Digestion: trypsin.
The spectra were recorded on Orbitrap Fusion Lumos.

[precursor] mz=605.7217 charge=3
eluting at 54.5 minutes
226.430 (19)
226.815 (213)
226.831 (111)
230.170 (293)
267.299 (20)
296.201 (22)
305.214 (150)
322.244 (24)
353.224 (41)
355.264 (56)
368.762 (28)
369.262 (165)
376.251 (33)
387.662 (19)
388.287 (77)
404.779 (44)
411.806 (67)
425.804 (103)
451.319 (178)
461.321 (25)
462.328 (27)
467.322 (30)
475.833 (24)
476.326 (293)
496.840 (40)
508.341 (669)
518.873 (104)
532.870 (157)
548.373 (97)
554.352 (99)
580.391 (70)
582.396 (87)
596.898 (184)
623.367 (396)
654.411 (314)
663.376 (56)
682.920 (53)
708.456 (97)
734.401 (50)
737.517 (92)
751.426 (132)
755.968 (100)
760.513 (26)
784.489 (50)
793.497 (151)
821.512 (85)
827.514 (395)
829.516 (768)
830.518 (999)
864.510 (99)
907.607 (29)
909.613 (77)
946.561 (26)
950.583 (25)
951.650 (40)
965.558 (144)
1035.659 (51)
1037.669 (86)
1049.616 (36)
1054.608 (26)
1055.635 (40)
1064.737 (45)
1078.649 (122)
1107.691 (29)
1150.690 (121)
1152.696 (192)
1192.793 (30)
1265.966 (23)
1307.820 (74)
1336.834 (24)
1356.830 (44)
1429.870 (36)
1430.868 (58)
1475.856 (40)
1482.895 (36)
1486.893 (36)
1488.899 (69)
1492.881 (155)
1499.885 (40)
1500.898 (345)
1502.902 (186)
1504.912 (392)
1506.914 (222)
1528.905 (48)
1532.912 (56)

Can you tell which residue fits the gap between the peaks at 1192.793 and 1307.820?
Subtraction gives 115.027, which matches the residue mass of asparagine (N) with deamidation (115.027).

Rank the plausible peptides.
(+304.21)-K(+304.21)ITLQN(+0.98)GK(+304.21)
Match probability: 0.99

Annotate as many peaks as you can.
305.214 is tag ion, 369.262 is b1++, 425.804 is b2++, 451.319 is y1, 467.322 is b3-H2O++, 476.326 is b3++, 508.341 is y2, 532.870 is b4++, 596.898 is b5++, 623.367 is y3, 654.411 is b6++, 682.920 is b7++, 734.401 is y4-NH3, 737.517 is b1, 751.426 is y4, 864.510 is y5, 951.650 is b3, 965.558 is y6, 1064.737 is b4, 1078.649 is y7, 1192.793 is b5, 1307.820 is b6

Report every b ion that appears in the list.
b1, b2, b3, b4, b5, b6 and b7.

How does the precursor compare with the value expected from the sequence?
The computed m/z is 605.7222; the error is therefore -0.8 ppm.